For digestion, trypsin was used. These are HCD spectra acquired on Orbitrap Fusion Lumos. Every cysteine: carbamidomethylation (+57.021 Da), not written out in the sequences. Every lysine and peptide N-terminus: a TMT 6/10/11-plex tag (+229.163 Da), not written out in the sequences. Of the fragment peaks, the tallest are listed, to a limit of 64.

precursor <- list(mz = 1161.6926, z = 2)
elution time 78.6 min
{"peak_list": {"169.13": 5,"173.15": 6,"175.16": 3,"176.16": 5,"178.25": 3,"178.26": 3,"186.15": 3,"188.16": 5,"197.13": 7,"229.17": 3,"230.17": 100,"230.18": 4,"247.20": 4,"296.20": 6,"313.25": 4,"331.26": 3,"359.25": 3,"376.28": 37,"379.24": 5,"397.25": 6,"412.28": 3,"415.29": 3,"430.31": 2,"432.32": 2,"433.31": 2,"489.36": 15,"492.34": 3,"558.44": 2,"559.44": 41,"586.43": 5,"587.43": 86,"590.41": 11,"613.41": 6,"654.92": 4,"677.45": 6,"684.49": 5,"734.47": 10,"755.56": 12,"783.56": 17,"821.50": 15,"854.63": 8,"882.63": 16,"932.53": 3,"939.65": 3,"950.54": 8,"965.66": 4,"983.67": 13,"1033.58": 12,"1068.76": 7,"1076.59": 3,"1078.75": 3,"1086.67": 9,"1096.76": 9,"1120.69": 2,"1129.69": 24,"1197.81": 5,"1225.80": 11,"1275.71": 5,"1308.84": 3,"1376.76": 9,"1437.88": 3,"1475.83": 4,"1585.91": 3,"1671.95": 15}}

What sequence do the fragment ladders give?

Precursor m/z 1161.6926 at 2+ works out to 2321.371 Da neutral mass.

Reading the y ions from the C-terminus, with water plus a proton (19.018) as the start:
y1 376.28: +357.26 = K(+229.16)
y2 489.36: +113.08 = L/I
y3 590.41: +101.05 = T
y4 677.45: +87.04 = S
y5 734.47: +57.02 = G
y6 821.50: +87.03 = S
y7 950.54: +129.04 = E
End of the y ladder to MH+: 1371.84 = unidentified residues

For the b series, read from the N-terminus and start from a proton (1.007):
b1 587.43: +586.42 = K(+229.16) with the terminal +229.16
b2 684.49: +97.06 = P
b3 783.56: +99.07 = V
b4 882.63: +99.07 = V
b5 983.67: +101.04 = T
b6 1096.76: +113.09 = L/I
b7 1225.80: +129.04 = E

Between the cleavages of b 1225.80 and y 950.54, by the precursor mass: 147.05 = M(+15.99)

The matching peptide is KPVVTIEM(+15.99)ESGSTIK; 2321.348 Da is its calculated mass. Telling L from I takes more than these masses.

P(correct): 99%
Fragment matches: intact tag = 230.17; b1 = 587.43; a1 = 559.44; y1 = 376.28; precursor-CH4SO^2 = 1129.69; b3 = 783.56; b4 = 882.63; y14-CH4SO = 1671.95; y2 = 489.36; y6 = 821.50; b5 = 983.67; y8-CH4SO = 1033.58; a3 = 755.56; y3 = 590.41; b7 = 1225.80; y5 = 734.47; b6 = 1096.76; y11-CH4SO = 1376.76; a4 = 854.63; y7 = 950.54; internal PV = 197.13; a6 = 1068.76; internal PVVT = 397.25; b7^2 = 613.41; y4 = 677.45; internal PVV = 296.20; y10-CH4SO = 1275.71; internal PV-CO = 169.13; a7 = 1197.81; b2 = 684.49; y12-CH4SO = 1475.83; b5-H2O = 965.66; y7-H2O = 932.53; b8-CH4SO = 1308.84; y1-NH3 = 359.25; b9-CH4SO = 1437.88; b6-H2O = 1078.75